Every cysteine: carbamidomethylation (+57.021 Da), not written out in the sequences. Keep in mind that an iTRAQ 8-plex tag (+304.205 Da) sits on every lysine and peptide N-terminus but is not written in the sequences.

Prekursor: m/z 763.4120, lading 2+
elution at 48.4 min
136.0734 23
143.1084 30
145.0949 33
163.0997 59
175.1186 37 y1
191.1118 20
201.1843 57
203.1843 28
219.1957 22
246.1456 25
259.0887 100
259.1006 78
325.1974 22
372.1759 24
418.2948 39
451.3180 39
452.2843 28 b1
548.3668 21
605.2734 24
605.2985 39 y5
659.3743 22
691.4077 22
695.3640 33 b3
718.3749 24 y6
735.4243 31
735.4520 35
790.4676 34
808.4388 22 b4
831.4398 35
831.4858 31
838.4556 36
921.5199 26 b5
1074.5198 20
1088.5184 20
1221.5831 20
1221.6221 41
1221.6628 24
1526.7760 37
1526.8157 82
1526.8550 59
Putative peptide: FQDLLPAMMR
Assignment confidence: 90%
Mods: only the fixed ones; Precursor mass error: -0.3 ppm; Bond coverage: 5 of 9; Neutral mass: 1524.809 Da; Residues the ladder does not order: Q2-D3, P6-M9

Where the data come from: The sample is from Arachis hypogaea. The sample: run type: fraction series; material: shell; extract: high-pH reversed-phase peptide fraction; itraq channels: mixed treatment conditions. Digestion protease: trypsin. These spectra were measured on TripleTOF 5600.